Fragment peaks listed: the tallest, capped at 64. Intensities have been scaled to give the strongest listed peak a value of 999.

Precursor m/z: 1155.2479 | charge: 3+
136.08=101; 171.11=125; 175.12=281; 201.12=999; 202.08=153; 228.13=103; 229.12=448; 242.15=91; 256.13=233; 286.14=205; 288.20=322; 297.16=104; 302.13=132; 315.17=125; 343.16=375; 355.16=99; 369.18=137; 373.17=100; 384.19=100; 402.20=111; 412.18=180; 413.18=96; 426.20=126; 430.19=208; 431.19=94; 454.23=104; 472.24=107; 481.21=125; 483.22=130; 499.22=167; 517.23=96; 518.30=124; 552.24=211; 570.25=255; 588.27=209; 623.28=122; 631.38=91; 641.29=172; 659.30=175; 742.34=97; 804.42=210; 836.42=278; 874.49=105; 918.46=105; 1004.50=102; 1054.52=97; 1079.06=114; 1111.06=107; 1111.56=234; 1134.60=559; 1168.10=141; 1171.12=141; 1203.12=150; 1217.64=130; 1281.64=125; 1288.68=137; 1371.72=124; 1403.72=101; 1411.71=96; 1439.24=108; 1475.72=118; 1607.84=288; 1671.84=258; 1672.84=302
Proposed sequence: DLGGSSAATEAVAILTATYPVGHM[+15.9949]PYGWLTEIR (confidence 0.99)
Mods: oxidation on M24; Chemical formula: C155H239N39O49S; Precursor error: +2.6 ppm; Matched intensity: 77%; Bonds covered: 19 of 32; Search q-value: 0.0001; Protein match: Mineralization regulator ANKH (ANKH, Q9HCJ1); Organism: Homo sapiens; Measured neutral mass: 3462.722 Da
Interpreted peaks: a2 201.12 | y9 1134.60 | b2 229.12 | b4 343.16 | y2 288.20 | y14 iso1 1672.84 | y14-64 1607.84 | y1 175.12 | y14^2 836.42 | y14 1671.84 | b7-18 570.25 | y19^2 iso1 1111.56 | y14-64^2 804.42 | b7 588.27 | b5 430.19 | b3 286.14 | b5-18 412.18 | b8 659.30 | b8-18 641.29 | b6-18 499.22 | int GGS 202.08 | y21^2 1203.12 | y21-64^2 1171.12 | int ATE 302.13 | y10-64 1217.64 | y10 1281.64 | int LG 171.11 | a4 315.17 | y4 518.30 | y12 1475.72 | y19-64^2 1079.06 | a5 402.20 | y19^2 1111.06 | y7 874.49 | int LGG 228.13 | imm Y 136.08 | int AATE 373.17 | y18^2 1054.52 | b9-18 742.34 | b6 517.23 | y12-64 1411.71 | y5 631.38 | int AVA 242.15

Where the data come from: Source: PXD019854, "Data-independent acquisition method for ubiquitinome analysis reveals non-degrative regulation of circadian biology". The sample comes from Homo sapiens. Sample conditions: strain: U2OS; material: cells; treatment: MG132 (proteasome inhibitor); dose: 10 µM; time: 4 h; medium: DMEM with 10% fetal bovine serum; extract: diGly (K-ε-GG) antibody enrichment; fraction: pool P2. Enzymatic digestion was performed using trypsin. Instrument: Q Exactive, HCD.